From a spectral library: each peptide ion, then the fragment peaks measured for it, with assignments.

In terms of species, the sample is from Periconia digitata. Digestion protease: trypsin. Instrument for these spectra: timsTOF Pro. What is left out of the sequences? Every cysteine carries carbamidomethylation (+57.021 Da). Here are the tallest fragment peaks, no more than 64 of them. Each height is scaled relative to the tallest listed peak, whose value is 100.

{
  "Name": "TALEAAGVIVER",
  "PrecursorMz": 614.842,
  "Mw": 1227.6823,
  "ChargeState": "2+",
  "msms": {"243.128": 4,"286.172": [3, "b3"],"289.116": 1,"302.134": 1,"304.155": [4, "y2"],"314.168": [5, "internal ALE"],"354.200": 2,"385.203": [3, "internal ALEA"],"387.220": [2, "a4"],"397.204": [4, "b4-H2O"],"400.242": 1,"403.225": [4, "y3"],"412.256": 1,"415.215": [9, "b4"],"428.240": 1,"444.202": 2,"468.241": [6, "b5-H2O"],"486.251": [4, "b5"],"488.270": 3,"512.277": 2,"513.284": 3,"516.307": [14, "y4"],"520.297": [2, "y10-NH3(2+)"],"539.277": [3, "b6-H2O"],"557.291": [6, "b6"],"560.250": 1,"570.306": 2,"586.334": 1,"596.303": [3, "b7-H2O"],"599.284": 2,"601.362": 1,"651.304": 1,"658.337": 1,"672.398": [57, "y6"],"674.415": 2,"685.384": [1, "a8"],"695.366": [1, "b8-H2O"],"713.379": [4, "b8"],"743.433": [68, "y7"],"743.987": 1,"755.430": 1,"762.388": 2,"814.473": [100, "y8"],"826.461": [2, "b9"],"881.452": 1,"925.504": [5, "y9-H2O"],"943.515": [68, "y9"],"946.522": 1,"953.496": 1,"956.537": 1,"1013.584": 1,"1056.599": [35, "y10"],"1210.664": 6,"1227.608": 8,"1626.442": 1}
}
Certainty: secure, 99%

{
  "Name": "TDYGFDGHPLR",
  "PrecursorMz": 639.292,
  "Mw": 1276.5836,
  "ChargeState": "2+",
  "msms": {"385.251": [10, "y3"],"437.159": [1, "b4"],"501.258": 1,"509.262": 1,"522.252": [2, "y9-H2O(2+)"],"532.255": 2,"537.194": 1,"553.749": 1,"556.235": 3,"557.224": 1,"579.330": [16, "y5"],"642.464": 1,"677.269": 3,"694.356": [19, "y6"],"700.269": 2,"728.388": 5,"738.299": 1,"756.272": [1, "b7"],"841.429": [8, "y7"],"863.491": 1,"865.341": [6, "a8"],"867.347": 1,"876.403": 2,"893.347": [5, "b8"],"898.447": [34, "y8"],"907.410": 1,"966.500": 3,"1044.489": [2, "y9-NH3"],"1061.508": [32, "y9"],"1075.484": 1,"1092.586": 3,"1173.543": 2,"1176.536": [13, "y10"],"1186.501": 1,"1259.569": 4,"1277.579": [100, "precursor"],"1280.748": 2}
}
Certainty: secure, 99%

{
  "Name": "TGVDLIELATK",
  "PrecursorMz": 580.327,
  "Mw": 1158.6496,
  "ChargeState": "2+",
  "msms": {"243.129": 2,"258.146": [5, "b3"],"269.900": 2,"272.126": 2,"319.179": 3,"328.186": [4, "internal VDL"],"369.172": 4,"373.169": [7, "b4"],"434.280": 3,"440.238": 2,"446.263": 2,"469.285": 2,"471.243": [4, "internal DLIE"],"482.254": 2,"486.254": [3, "b5"],"501.297": [2, "y9(2+)"],"516.203": 2,"528.295": 3,"529.812": [2, "y10(2+)"],"534.288": 3,"543.311": [2, "y5-H2O"],"554.648": 2,"561.318": [24, "y5"],"578.276": 2,"599.268": 2,"607.356": 2,"655.361": 4,"674.401": [36, "y6"],"680.394": 2,"681.316": 2,"684.401": 4,"706.355": 14,"710.360": [2, "b7-H2O"],"712.383": 3,"721.312": 2,"745.340": 2,"757.409": 2,"771.398": 2,"781.385": 2,"787.491": [27, "y7"],"814.437": 3,"816.366": 2,"817.255": 2,"817.442": 2,"819.439": 14,"846.451": 2,"867.456": 4,"878.418": 2,"882.467": 2,"896.482": 2,"902.516": [100, "y8"],"902.951": 2,"904.518": 6,"905.430": 2,"912.506": [3, "b9"],"914.104": 2,"932.521": 12,"984.421": 4,"1001.577": [19, "y9"],"1055.572": 2,"1058.600": [23, "y10"],"1059.800": 2,"1141.638": 7,"1159.621": 22}
}
Certainty: secure, 99%